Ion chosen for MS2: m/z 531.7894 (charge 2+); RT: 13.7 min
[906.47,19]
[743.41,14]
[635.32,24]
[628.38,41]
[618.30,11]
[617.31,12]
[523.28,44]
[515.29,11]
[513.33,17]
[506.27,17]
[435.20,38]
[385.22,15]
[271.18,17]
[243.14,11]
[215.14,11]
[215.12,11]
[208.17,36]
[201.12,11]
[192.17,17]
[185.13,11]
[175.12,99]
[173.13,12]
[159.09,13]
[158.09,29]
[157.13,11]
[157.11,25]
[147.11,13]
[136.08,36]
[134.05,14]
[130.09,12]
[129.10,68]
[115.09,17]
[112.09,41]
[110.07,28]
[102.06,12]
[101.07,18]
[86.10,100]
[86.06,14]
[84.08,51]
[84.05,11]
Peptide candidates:
1. RYDLSPVGR (firm, 99%)
PTMs: none | Molecular formula: C46H75N15O14 | Monoisotopic mass: 1061.5618 Da | Matched intensity: 56% | Backbone bonds with an ion: 6 of 8 | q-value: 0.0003 | Precursor neutral mass: 1061.564 Da
Assigned peaks: 175.12 [y1], 515.29 [y5], 628.38 [y6], 743.41 [y7], 906.47 [y8], 435.20 [b3], 635.32 [b5], 157.11 [y1-H2O], 158.09 [y1-NH3], 215.12 [y2-NH3], 617.31 [b5-H2O], 523.28 [precursor-NH3++], 173.13 [int. LS-CO], 201.12 [int. LS], 86.10 [imm. L/I], 112.09 [imm. R-NH3], 136.08 [imm. Y]

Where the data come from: The specimen is from Nitrospira moscoviensis. Conditions of this sample: strain: M-1; genome: NZ_CP011801.1; material: cells; medium: NOB mineral salts medium with nitrite; setting: membrane bioreactor, steady state; extract: membrane protein fraction (DDM solubilised). The proteins were cleaved with trypsin. Acquired on Q Exactive.